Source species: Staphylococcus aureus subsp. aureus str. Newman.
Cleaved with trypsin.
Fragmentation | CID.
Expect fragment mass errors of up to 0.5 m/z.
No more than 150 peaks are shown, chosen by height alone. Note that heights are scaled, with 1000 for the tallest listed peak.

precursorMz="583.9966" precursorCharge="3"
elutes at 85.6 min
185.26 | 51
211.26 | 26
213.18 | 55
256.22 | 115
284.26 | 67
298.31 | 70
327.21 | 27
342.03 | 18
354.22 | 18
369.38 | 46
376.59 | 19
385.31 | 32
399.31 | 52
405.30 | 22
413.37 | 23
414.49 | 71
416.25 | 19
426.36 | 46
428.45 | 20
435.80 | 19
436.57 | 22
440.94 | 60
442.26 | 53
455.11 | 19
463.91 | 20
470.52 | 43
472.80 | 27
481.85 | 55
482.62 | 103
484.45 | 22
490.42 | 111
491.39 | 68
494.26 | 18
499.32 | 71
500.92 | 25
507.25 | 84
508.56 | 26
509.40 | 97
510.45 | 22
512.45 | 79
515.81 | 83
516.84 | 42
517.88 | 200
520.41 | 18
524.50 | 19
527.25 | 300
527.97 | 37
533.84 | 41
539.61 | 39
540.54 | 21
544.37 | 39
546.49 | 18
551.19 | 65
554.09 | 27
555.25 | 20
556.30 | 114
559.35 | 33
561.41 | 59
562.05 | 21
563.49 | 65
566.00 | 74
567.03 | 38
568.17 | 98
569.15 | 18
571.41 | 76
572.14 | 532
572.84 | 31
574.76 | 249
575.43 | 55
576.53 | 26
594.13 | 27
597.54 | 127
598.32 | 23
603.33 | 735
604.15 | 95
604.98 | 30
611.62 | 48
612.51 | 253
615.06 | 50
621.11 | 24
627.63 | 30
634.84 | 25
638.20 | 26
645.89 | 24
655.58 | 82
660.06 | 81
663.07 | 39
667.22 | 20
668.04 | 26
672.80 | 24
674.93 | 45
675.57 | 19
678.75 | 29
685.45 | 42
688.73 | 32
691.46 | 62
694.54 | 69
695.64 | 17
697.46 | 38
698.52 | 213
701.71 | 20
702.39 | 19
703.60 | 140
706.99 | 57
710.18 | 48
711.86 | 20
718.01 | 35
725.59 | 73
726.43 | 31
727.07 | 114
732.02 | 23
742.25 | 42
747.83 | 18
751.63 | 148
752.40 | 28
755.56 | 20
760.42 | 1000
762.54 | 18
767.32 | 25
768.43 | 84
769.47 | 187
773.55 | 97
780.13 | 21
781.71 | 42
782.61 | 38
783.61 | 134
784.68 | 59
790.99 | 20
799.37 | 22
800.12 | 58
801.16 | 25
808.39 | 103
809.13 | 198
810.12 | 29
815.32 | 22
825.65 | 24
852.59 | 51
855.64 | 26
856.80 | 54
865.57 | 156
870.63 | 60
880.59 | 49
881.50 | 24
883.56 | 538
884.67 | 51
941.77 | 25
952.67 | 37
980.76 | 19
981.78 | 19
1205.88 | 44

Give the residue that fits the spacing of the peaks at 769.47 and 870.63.
Observed 101.16, residue mass 101.05, matched to threonine (T).

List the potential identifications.
1) LVNSLPQGATATDLALR[Label:13C(6)15N(4)]	99%

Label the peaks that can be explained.
213.18 b2, 298.31 y2, 327.21 b3, 369.38 y3, 482.62 y4 or b10-H2O++, 509.40 b5-H2O, 510.45 b5-H2O isotope, 517.88 b11-H2O++, 527.25 b5 or b11++, 597.54 y5, 603.33 y12-H2O++, 612.51 y12++, 660.06 y13-H2O++, 698.52 y6, 703.60 y14-H2O++, 727.07 b15++, 751.63 y7-H2O, 760.42 y15-H2O++, 769.47 y7, 783.61 b16++, 870.63 y8, 880.59 b9, 881.50 b9 isotope

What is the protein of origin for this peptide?
Aconitate hydratase A (acnA, P63433), residues 254 to 270.